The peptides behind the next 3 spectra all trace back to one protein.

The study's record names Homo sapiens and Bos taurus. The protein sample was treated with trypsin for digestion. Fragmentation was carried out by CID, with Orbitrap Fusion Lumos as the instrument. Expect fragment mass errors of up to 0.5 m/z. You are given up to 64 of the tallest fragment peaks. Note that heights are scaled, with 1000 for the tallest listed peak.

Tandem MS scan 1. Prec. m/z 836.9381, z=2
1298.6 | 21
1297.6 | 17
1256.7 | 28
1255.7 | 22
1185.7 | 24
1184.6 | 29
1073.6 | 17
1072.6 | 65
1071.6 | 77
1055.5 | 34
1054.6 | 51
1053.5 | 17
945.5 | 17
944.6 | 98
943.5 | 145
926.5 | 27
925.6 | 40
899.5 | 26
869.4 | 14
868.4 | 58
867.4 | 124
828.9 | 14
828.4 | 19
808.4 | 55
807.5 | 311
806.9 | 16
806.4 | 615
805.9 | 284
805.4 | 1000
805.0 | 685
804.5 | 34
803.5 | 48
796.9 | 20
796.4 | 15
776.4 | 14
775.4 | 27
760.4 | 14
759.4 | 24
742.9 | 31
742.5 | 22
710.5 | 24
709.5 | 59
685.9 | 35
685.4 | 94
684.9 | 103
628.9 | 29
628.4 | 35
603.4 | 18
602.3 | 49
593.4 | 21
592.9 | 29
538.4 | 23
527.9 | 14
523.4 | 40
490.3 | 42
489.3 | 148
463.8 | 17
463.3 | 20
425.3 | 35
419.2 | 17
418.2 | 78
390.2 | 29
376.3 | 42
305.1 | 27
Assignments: {"376.3": "y1", "523.4": "y2", "709.5": "y3", "943.5": "y5", "1071.6": "y6", "1184.6": "y7", "592.9": "y7²⁺", "1255.7": "y8", "628.4": "y8²⁺", "684.9": "y9²⁺", "742.5": "y10²⁺", "305.1": "b2", "418.2": "b3", "489.3": "b4", "602.3": "b5", "867.4": "b7", "925.6": "y5-H2O", "1054.6": "y6-NH3", "390.2": "a3", "419.2": "b3 iso1", "490.3": "b4 iso1", "603.4": "b5 iso1", "710.5": "y3 iso1", "868.4": "b7 iso1", "944.6": "y5 iso1", "1055.5": "y6-NH3 iso1", "1072.6": "y6 iso1", "1185.7": "y7 iso1"}
Shortlist: {"[Acetyl]-M[Oxidation]DIAIQHPWFK[TMT6plex]": "99%"}

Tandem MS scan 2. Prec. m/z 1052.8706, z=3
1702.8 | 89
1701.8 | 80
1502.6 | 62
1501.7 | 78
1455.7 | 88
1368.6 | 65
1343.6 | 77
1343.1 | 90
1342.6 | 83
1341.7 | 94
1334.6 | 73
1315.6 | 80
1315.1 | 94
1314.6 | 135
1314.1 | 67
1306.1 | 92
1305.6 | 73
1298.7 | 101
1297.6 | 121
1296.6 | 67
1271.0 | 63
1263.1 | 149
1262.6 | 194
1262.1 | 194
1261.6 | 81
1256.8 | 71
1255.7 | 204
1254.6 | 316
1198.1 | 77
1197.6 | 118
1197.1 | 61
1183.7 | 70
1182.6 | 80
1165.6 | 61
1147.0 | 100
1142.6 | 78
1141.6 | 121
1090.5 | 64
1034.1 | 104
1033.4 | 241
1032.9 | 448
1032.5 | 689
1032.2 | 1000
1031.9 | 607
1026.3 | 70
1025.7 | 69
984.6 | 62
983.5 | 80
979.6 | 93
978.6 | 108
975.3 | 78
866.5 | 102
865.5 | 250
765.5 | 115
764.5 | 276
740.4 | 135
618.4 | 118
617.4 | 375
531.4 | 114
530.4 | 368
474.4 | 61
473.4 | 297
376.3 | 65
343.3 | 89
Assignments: {"376.3": "y1", "473.4": "y2", "530.4": "y3", "617.4": "y4", "764.5": "y5", "865.5": "y6", "978.6": "y7", "1182.6": "y9", "1297.6": "y10", "1368.6": "y11", "1455.7": "y12", "343.3": "b1", "740.4": "b5", "983.5": "b7", "1141.6": "b9", "1254.6": "b10", "1341.7": "b11", "1501.7": "b12", "1701.8": "b14", "1147.0": "b20²⁺", "1197.1": "b21²⁺", "1314.6": "b23²⁺", "1343.1": "b24²⁺", "1165.6": "y9-NH3", "1261.6": "b22-H2O²⁺", "474.4": "y2 iso1", "531.4": "y3 iso1", "618.4": "y4 iso1", "765.5": "y5 iso1", "866.5": "y6 iso1", "984.6": "b7 iso1", "1183.7": "y9 iso1", "1255.7": "b10 iso1", "1298.7": "y10 iso1", "1502.6": "b12 iso1", "1702.8": "b14 iso1"}
Shortlist: {"[TMT6plex]-LPSNVDQSALSC[Carbamidomethyl]SLSADGM[Oxidation]LTFSGPK[TMT6plex]": "99%"}

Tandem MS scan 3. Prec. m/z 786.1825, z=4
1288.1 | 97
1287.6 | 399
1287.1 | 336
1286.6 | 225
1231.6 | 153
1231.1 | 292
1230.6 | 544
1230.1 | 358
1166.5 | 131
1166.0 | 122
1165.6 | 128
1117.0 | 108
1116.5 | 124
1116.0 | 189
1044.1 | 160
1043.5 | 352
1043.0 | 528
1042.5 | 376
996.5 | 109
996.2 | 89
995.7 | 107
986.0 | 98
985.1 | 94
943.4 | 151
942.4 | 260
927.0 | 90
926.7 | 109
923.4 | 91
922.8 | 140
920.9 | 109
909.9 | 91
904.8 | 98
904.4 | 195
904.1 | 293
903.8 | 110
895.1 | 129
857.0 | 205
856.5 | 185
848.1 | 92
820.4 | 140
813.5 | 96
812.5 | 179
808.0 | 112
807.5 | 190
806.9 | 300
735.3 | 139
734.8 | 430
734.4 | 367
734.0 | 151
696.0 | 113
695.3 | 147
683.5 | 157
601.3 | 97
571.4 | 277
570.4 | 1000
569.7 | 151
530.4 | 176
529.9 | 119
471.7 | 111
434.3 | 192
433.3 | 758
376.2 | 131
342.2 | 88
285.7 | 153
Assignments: {"376.2": "y1", "433.3": "y2", "570.4": "y3", "285.7": "y3²⁺", "683.5": "y4", "342.2": "y4²⁺", "812.5": "y5", "529.9": "y7²⁺", "734.4": "y15³⁺", "601.3": "b3", "942.4": "b6", "806.9": "b10²⁺", "857.0": "b11²⁺", "920.9": "b12²⁺", "1043.0": "b14²⁺", "1116.0": "b15²⁺", "1165.6": "b16²⁺", "1230.6": "b17²⁺", "1287.1": "b18²⁺", "904.1": "b19³⁺", "471.7": "b6²⁺ or y10-H2O³⁺", "434.3": "y2 iso1", "571.4": "y3 iso1", "813.5": "y5 iso1", "943.4": "b6 iso1"}
Shortlist: {"[TMT6plex]-HFSPEDLTVK[TMT6plex]VQEDFVEIHGK[TMT6plex]": "99%"}

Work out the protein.
Alpha-crystallin A chain (CRYAA, P02470, Bos taurus).

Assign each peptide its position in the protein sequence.
MDIAIQHPWFK (1-11), HFSPEDLTVKVQEDFVEIHGK (79-99), LPSNVDQSALSCSLSADGMLTFSGPK (120-145).

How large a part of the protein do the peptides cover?
The peptides cover 58 of the 173 residues, i.e. 34%.